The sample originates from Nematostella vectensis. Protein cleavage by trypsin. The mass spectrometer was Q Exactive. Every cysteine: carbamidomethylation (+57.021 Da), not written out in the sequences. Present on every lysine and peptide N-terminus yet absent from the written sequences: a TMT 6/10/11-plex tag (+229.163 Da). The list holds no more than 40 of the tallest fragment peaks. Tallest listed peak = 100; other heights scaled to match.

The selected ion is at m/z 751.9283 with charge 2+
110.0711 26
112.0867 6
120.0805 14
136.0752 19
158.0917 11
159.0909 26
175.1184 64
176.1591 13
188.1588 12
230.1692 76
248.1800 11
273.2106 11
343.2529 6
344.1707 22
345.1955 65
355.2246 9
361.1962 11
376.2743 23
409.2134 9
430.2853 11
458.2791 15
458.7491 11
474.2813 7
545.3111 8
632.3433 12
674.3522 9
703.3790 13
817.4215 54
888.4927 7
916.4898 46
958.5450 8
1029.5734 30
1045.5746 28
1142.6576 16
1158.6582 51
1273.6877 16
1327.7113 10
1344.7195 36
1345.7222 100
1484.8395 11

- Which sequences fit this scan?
  DISSANVLLWR, secure, 99%

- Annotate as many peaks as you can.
  y1 +R at 175.1184; y2 +W at 361.1962; y3 +L at 474.2813; y8 at 958.5450; y9 +S at 1045.5746; y10 +I at 1158.6582; b1 +D at 345.1955; b2 +I at 458.2791; b3 +S at 545.3111; b4 +S at 632.3433; b5 +A at 703.3790; b6 +N at 817.4215; b7 +V at 916.4898; b8 +L at 1029.5734; b9 +L at 1142.6576; y1-NH3 at 158.0917; y2-NH3 at 344.1707; a2 at 430.2853; a7 at 888.4927; immonium R-NH3 at 112.0867; immonium W at 159.0909; intact tag at 230.1692

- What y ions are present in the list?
  y1, y2, y3, y8, y9 and y10.

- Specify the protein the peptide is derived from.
  Uncharacterized protein (NEMVEDRAFT_v1g220607, A7T0U4), residues 515 to 525; the same sequence is also encoded elsewhere (other genes: 1).

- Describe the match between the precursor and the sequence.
  m/z (calc) = 751.9301; error = -2.3 ppm.